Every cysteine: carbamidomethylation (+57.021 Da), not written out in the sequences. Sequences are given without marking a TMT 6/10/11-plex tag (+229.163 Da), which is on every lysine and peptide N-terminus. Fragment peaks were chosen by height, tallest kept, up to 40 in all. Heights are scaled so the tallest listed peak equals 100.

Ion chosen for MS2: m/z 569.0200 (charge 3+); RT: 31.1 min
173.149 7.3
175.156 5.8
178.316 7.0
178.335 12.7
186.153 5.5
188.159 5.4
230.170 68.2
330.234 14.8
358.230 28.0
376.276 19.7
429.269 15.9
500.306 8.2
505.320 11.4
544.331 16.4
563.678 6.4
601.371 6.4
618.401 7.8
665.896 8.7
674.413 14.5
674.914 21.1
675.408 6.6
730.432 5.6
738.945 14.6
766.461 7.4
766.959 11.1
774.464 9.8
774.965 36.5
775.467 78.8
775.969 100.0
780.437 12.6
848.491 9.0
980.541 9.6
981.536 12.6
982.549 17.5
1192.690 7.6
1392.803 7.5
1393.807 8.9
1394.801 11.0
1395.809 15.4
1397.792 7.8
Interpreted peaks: intact tag (230.170), a1 (330.234), b1 (358.230), y1 (376.276), b2 (429.269), b3 (500.306), y2 (505.320), b6^2+ (544.331), y3-NH3 (601.371), y3 (618.401), y8-NH3^2+ (665.896), y8^2+ (674.413), y8^2+ 13C (674.914), y4-NH3 (730.432), y5 (848.491)
Match: QAAKTEIEK (99%)
Mods: only the fixed ones | Molecular formula: C67[13C]12H136N15[15N]3O22 | Error: -0.5 ppm | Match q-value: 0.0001 | Protein: Proteasome subunit alpha type-3 (PSMA3, P25788) | Protein positions: 171-179 | Species: Homo sapiens | Observed mass: 1704.038 Da | Stretches of unproven order: T5-E6

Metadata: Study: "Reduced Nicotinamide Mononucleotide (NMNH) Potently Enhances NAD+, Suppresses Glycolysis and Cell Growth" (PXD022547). organism=Homo sapiens. Experimental condition: material: cultured cells. Digestion enzyme: trypsin. Instrument and fragmentation method: Orbitrap Fusion Lumos, HCD.